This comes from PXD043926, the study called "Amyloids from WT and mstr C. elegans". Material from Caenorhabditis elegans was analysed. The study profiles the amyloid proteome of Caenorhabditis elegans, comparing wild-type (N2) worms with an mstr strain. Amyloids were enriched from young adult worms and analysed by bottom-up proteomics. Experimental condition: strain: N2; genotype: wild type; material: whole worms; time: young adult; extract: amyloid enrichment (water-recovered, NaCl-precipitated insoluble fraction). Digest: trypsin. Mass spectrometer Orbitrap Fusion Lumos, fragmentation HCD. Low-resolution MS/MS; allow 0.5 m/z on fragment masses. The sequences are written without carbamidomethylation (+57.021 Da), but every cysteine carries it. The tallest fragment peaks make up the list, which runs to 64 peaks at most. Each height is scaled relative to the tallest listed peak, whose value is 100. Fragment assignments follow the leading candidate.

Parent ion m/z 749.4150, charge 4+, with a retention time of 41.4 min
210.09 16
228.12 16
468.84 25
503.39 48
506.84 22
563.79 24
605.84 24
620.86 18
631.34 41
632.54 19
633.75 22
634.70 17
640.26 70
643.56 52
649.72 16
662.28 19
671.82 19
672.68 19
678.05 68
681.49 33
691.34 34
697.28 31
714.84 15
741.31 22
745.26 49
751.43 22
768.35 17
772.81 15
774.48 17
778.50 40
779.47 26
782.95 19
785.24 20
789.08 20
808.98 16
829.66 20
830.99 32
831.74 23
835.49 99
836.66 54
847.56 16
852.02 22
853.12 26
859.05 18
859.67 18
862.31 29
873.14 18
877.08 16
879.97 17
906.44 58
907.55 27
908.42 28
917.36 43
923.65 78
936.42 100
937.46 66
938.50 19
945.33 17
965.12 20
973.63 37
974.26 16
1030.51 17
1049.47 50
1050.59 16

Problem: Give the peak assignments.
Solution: 503.39 (y4), 631.34 (y5 +Q), 778.50 (y6 +F), 835.49 (y7 +G), 936.42 (y8 +T), 468.84 (y8++), 1049.47 (y9 +L), 853.12 (y15++), 697.28 (y18+++ +IRD), 228.12 (b3 +AGV), 662.28 (b7), 906.44 (b9 +ED), 774.48 (b14++), 830.99 (b15++ +L), 917.36 (b17++ +AT), 973.63 (b18++ +I), 1030.51 (b19++ +L), 210.09 (b3-H2O), 745.26 (precursor-H2O++++), 779.47 (y6 isotope), 836.66 (y7 isotope), 907.55 (b9 isotope), 937.46 (y8 isotope), 1050.59 (y9 isotope)

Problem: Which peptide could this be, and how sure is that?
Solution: AGVLAHLEDIRDEKLATILTGFQSQIR (0.99)

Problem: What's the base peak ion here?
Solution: The peak at m/z 936.42 is y8: the last 8 residues (TGFQSQIR), charge 1+.

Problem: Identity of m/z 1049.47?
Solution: m/z: 1049.47 | Ion: y9 | Description: the last 9 residues (LTGFQSQIR), charge 1+

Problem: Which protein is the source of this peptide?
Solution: Myosin-4 (unc-54, P02566), residues 776 to 802.